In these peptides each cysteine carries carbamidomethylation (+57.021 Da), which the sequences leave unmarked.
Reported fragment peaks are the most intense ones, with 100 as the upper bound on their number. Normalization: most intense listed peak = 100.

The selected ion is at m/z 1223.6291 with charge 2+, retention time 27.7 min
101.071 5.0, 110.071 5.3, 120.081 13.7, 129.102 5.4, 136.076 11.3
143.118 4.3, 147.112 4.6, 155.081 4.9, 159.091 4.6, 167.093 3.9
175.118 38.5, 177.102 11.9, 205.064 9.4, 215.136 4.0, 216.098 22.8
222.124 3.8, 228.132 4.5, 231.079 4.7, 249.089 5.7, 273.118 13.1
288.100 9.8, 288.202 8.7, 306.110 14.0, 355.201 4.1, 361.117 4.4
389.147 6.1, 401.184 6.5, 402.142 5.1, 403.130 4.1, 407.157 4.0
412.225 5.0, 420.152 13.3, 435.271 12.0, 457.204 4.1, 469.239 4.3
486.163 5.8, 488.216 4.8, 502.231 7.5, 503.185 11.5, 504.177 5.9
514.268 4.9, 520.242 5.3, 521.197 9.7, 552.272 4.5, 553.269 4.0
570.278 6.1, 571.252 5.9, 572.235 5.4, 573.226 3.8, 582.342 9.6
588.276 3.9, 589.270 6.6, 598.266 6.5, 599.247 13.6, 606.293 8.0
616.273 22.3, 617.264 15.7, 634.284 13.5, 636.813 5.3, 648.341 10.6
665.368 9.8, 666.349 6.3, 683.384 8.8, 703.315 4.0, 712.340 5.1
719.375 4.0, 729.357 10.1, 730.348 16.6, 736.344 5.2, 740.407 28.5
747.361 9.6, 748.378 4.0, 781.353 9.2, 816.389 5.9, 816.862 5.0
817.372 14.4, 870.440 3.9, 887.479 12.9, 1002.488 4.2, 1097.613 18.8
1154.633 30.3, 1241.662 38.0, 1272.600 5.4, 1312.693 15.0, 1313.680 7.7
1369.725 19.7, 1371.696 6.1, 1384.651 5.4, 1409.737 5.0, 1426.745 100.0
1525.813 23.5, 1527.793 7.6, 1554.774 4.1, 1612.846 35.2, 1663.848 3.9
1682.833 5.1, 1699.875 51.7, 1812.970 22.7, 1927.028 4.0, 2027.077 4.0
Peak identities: 175.12: y1 | 288.20: y2 | 435.27: y3 | 582.34: y4 | 683.38: y5 | 740.41: y6 | 887.48: y7 | 1097.61: y9 | 1154.63: y10 | 1241.66: y11 | 1312.69: y12 | 1369.73: y13 | 1426.75: y14 | 1525.81: y15 | 1612.85: y16 | 1699.88: y17 | 1812.97: y18 | 2027.08: y20 | 216.10: b2 | 273.12: b3 | 420.15: b4 | 521.20: b5 | 634.28: b6 | 747.36: b7 | 665.37: y5-H2O | 870.44: y7-NH3 | 648.34: y12-NH3^2 | 1682.83: y17-NH3 | 402.14: b4-H2O | 403.13: b4-NH3 | 457.20: b5-CH4SO | 503.19: b5-H2O | 504.18: b5-NH3 | 616.27: b6-H2O | 617.26: b6-NH3 | 729.36: b7-H2O | 730.35: b7-NH3 | 816.39: b8-H2O | 817.37: b8-NH3 | 1002.49: b10-H2O | 606.29: a6 | 719.38: a7 | 155.08: int(GP) | 205.06: int(GM[Oxidation]) | 215.14: int(TL) | 231.08: int(M[Oxidation]T-H2O) | 249.09: int(M[Oxidation]T) | 288.10: int(TGM[Oxidation]-H2O) | 306.11: int(TGM[Oxidation]) | 407.16: int(TGM[Oxidation]T) | 120.08: Imm-F
Plausible peptides:
1. NTGM[Oxidation]TLLSSVGGASGPLFGTFFIR, highly likely
Mods: oxidation on M4; Molecular formula: C110H172N28O33S; Theoretical neutral mass: 2445.2362 Da; Explained intensity: 74%; Backbone bonds with an ion: 21 of 23; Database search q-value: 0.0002; Measured neutral mass: 2445.244 Da; Order taken from the database: N1-T2, P16-L17

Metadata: Digestion of the proteins employed trypsin. Acquisition details: instrument Q Exactive HF, fragmentation HCD.